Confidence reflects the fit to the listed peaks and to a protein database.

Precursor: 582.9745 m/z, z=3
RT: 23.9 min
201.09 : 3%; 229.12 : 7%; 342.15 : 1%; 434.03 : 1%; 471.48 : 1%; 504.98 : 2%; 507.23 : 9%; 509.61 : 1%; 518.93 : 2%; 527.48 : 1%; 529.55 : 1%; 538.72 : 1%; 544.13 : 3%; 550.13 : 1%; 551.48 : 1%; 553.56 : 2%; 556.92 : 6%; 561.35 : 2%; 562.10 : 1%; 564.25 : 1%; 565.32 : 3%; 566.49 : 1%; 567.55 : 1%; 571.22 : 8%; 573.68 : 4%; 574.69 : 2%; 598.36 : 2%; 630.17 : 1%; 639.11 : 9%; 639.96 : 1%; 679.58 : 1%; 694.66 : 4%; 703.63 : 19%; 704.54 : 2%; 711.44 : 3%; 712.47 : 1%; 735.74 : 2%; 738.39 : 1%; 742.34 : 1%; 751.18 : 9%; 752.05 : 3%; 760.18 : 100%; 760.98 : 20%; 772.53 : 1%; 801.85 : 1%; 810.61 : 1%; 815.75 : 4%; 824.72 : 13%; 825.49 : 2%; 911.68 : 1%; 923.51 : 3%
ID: VELENGH[Carbamidomethyl]TVLAHVSGK
Confidence: 0.70
Annotated peaks: y_7 711.44, y_12^2 639.11, y_13^2 703.63, y_14^2 760.18, y_14^3 507.23, y_15^2 824.72, b_2 229.12, b_9^2 518.93, y_14-18^2 751.18, a_2 201.09, y_7 M+1 712.47

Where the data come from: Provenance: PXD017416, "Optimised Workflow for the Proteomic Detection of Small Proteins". The sample derives from Bacillus subtilis subsp. subtilis str. 168. Protease: trypsin. The technique used to fragment the peptides was CID. MS2 resolution: low (0.5 m/z tolerance).